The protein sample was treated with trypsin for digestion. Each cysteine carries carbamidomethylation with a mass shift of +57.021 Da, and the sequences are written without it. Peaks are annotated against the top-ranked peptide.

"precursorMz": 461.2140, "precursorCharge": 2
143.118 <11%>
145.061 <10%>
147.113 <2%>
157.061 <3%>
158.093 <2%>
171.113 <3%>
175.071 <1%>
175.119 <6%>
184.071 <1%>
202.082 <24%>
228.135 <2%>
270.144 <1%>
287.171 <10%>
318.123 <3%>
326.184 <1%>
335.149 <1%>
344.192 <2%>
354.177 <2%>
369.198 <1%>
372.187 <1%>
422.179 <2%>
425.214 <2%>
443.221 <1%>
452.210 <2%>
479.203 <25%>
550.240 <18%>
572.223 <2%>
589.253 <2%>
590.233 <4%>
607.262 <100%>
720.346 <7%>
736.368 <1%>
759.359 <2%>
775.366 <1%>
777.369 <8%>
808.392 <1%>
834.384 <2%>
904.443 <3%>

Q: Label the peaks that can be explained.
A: 143.118 -> int. GL-CO; 145.061 -> b2; 158.093 -> y1-NH3; 171.113 -> int. GL; 175.119 -> y1; 184.071 -> b3-H2O; 202.082 -> b3; 228.135 -> int. GGL; 318.123 -> y2-NH3; 335.149 -> y2; 344.192 -> a5; 354.177 -> b5-H2O; 372.187 -> b5; 422.179 -> y3; 425.214 -> b6-H2O; 443.221 -> b6; 452.210 -> p-H2O^2+; 479.203 -> y4; 550.240 -> y5; 589.253 -> y6-H2O; 590.233 -> y6-NH3; 607.262 -> y6; 720.346 -> y7; 759.359 -> y8-H2O; 777.369 -> y8; 834.384 -> y9

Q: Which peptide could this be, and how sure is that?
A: SGGLGAGSCR
ID confidence: 0.99

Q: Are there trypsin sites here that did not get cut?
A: Zero.

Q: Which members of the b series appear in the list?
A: b2, b3, b5 and b6.

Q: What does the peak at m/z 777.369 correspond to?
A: Ion y8 is the peak at m/z 777.369: the last 8 residues (GLGAGSCR), charge 1+.

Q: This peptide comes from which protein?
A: Keratin, type I cytoskeletal 17 (KRT17, Q04695), residues 32 to 41.